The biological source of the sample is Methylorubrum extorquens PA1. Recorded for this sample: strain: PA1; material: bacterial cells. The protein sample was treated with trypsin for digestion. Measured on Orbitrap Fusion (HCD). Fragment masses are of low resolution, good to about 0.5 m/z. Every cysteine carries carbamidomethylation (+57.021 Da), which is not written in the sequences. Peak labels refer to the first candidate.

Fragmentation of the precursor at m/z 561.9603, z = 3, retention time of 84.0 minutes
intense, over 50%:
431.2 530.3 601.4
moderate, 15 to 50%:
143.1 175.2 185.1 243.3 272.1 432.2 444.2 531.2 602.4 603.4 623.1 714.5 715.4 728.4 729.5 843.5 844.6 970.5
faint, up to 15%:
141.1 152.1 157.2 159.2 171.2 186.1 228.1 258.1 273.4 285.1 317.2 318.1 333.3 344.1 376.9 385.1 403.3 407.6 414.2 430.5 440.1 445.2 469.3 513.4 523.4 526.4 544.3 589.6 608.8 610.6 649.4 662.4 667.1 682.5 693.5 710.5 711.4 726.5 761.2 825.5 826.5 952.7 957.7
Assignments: 175.2: y1 +R | 317.2: y3 +AA | 159.2: y3(2+) | 431.2: y4 +N | 530.3: y5 +V | 601.4: y6 +A | 714.5: y7 +L | 843.5: y8 +E | 143.1: b2 +AA | 258.1: b3 +D | 444.2: b5 +GE | 728.4: b8 +GNL | 970.5: b10 +LE | 157.2: y1-H2O | 414.2: y4-NH3 | 513.4: y5-NH3 | 826.5: y8-NH3 | 432.2: y4 13C | 531.2: y5 13C | 602.4: y6 13C | 715.4: y7 13C | 844.6: y8 13C
Possible peptides:
1) AADGEGNLLELAVNAAR (confident, 99%)
Modified residues: none
Calculated mass: 1682.8588 Da
Mass error: +0.2 ppm
Cleavages seen: 11 of 16
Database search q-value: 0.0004
Observed mass: 1682.859 Da